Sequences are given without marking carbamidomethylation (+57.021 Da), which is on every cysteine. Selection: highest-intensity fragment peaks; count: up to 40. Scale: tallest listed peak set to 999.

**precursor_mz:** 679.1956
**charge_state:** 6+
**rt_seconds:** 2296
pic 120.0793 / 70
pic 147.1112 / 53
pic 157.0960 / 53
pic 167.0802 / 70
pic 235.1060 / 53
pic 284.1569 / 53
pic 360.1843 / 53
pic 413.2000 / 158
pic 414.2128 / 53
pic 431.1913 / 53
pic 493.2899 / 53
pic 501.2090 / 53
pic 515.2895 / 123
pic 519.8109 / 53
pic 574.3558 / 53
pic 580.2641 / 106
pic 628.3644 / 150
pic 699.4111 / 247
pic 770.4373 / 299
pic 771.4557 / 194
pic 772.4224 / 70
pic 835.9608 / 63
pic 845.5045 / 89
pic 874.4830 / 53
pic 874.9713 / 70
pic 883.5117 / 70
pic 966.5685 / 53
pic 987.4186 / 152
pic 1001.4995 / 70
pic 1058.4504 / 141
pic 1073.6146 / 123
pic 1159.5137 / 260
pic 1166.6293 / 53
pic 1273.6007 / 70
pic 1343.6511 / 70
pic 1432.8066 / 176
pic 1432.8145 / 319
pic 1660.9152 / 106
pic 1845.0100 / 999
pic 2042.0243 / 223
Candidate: KAEVSLAALTAYEHIASGNDLAPSVEPYVVELTKDVAAK (very likely, 90%)
Mods: none
Calculated monoisotopic mass: 4069.1259 Da
Share of listed intensity explained: 59%
Cleavages seen: 14 of 38
Peaks accounted for: y1 = 147.1112, internal AY = 235.1060, internal PSVE = 413.2000, internal AYEH = 501.2090, b5 = 515.2895, b6 = 628.3644, b7 = 699.4111, b8 = 770.4373, y22^3 = 772.4224, y8 = 845.5045, y16^2 = 874.4830, b9 = 883.5117, b10-H2O = 966.5685, y10 = 1073.6146, y13 = 1432.8066, y15 = 1660.9152, y17 = 1845.0100, b20 = 2042.0243

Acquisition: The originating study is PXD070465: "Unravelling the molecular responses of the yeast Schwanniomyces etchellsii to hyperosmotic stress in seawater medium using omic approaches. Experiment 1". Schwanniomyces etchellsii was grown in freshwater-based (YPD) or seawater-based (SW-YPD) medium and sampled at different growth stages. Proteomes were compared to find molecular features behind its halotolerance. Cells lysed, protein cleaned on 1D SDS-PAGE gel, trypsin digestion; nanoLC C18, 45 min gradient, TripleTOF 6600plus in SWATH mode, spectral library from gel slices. Peptides were produced with trypsin as the protease. What were the spectra measured on? TripleTOF 6600+.